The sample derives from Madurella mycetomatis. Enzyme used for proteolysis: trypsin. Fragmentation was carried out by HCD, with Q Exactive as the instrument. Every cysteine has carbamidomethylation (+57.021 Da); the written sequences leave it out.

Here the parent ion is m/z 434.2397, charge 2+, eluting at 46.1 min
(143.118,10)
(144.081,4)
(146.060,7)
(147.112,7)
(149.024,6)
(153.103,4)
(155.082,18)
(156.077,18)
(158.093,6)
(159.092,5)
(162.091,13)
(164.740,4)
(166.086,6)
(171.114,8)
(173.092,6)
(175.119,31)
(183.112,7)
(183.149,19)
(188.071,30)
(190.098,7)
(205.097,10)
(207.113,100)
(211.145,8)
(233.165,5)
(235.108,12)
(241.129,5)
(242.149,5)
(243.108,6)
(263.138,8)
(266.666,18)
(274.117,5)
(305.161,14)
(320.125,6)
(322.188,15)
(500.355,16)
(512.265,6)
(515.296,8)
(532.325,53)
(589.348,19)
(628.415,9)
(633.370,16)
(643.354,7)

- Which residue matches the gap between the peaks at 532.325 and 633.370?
  Subtraction gives 101.045, which matches the residue mass of threonine (T) (101.048).

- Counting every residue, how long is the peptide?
  Its length is 7 residues.

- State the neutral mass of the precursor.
  866.465 Da [(m/z − 1.00728) × 2].

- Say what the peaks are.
  a2 = 207.113, y4 = 532.325, y1 = 175.119, PL-CO internal = 183.149, y4^2+ = 266.666, y5 = 633.370, y2 = 322.188, y2-NH3 = 305.161, b2 = 235.108, y4-NH3 = 515.296, PL internal = 211.145, y1-NH3 = 158.093

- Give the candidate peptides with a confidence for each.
  SFTPLFR, 90%

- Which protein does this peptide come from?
  30 kDa heat shock protein (MMYC01_205495, A0A175W4N5), residues 18 to 24; it is shared, with other genes numbering 1.

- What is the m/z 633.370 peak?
  The signal at m/z 633.370 is annotated y5: the last 5 residues (TPLFR), charge 1+.

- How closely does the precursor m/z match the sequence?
  With a calculated m/z of 434.2398, the error comes to -0.2 ppm.